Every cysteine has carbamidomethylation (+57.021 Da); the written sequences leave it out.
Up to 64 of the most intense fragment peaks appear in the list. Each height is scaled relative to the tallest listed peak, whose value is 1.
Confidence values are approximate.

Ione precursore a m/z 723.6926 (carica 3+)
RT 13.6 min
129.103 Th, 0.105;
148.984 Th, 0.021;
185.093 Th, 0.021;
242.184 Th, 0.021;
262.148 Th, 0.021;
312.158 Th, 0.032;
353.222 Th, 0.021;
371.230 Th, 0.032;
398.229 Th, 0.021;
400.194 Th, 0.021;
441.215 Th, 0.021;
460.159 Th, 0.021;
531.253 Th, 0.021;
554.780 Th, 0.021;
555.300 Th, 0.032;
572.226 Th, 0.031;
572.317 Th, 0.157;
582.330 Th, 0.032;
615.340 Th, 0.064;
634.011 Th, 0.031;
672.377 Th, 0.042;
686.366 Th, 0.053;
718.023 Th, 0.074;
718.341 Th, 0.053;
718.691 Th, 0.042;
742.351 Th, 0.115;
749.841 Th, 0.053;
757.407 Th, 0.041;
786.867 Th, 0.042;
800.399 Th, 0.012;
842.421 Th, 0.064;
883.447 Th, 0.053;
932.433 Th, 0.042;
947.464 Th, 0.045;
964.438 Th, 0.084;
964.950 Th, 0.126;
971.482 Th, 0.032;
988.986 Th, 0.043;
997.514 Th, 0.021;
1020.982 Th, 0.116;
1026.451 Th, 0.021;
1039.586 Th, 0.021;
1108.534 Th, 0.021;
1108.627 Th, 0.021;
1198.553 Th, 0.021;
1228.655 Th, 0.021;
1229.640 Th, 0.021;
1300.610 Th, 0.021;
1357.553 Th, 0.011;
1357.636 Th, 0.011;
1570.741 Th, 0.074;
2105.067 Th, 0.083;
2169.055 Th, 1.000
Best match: KLEDLSPSTHNM[Oxidation]EVPNVSR [99%]
Mass error: +1.3 ppm; Intensity explained: 64%; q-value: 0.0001; Precursor neutral mass: 2168.056 Da; Order not shown by the fragments: P7-T9, M12-E13, P15-V17, S18-R19
Peak annotations:
129.103 Th, 0.105 (none);
148.984 Th, 0.021 (none);
185.093 Th, 0.021 (none);
242.184 Th, 0.021 (b2);
262.148 Th, 0.021 (y2);
312.158 Th, 0.032 (none);
353.222 Th, 0.021 (b3-18);
371.230 Th, 0.032 (b3);
398.229 Th, 0.021 (none);
400.194 Th, 0.021 (none);
441.215 Th, 0.021 (none);
460.159 Th, 0.021 (none);
531.253 Th, 0.021 (y9(2+));
554.780 Th, 0.021 (b10(2+));
555.300 Th, 0.032 (none);
572.226 Th, 0.031 (none);
572.317 Th, 0.157 (y5);
582.330 Th, 0.032 (none);
615.340 Th, 0.064 (none);
634.011 Th, 0.031 (none);
672.377 Th, 0.042 (none);
686.366 Th, 0.053 (b6);
718.023 Th, 0.074 (prec-17(3+));
718.341 Th, 0.053 (none);
718.691 Th, 0.042 (none);
742.351 Th, 0.115 (y13(2+));
749.841 Th, 0.053 (b13(2+));
757.407 Th, 0.041 (none);
786.867 Th, 0.042 (none);
800.399 Th, 0.012 (none);
842.421 Th, 0.064 (y15(2+));
883.447 Th, 0.053 (none);
932.433 Th, 0.042 (none);
947.464 Th, 0.045 (y8);
964.438 Th, 0.084 (y17(2+));
964.950 Th, 0.126 (none);
971.482 Th, 0.032 (b9);
988.986 Th, 0.043 (b18-18(2+));
997.514 Th, 0.021 (none);
1020.982 Th, 0.116 (y18(2+));
1026.451 Th, 0.021 (none);
1039.586 Th, 0.021 (none);
1108.534 Th, 0.021 (none);
1108.627 Th, 0.021 (none);
1198.553 Th, 0.021 (y10);
1228.655 Th, 0.021 (none);
1229.640 Th, 0.021 (none);
1300.610 Th, 0.021 (none);
1357.553 Th, 0.011 (none);
1357.636 Th, 0.011 (none);
1570.741 Th, 0.074 (y14);
2105.067 Th, 0.083 (none);
2169.055 Th, 1.000 (prec)

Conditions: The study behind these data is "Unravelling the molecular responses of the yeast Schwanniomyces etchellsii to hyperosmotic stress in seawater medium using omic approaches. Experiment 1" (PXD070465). Sample details: organism: Schwanniomyces etchellsii; strain: CECT 11406; material: yeast cells. Peptides were generated by digestion with trypsin. MS used: TripleTOF 6600+.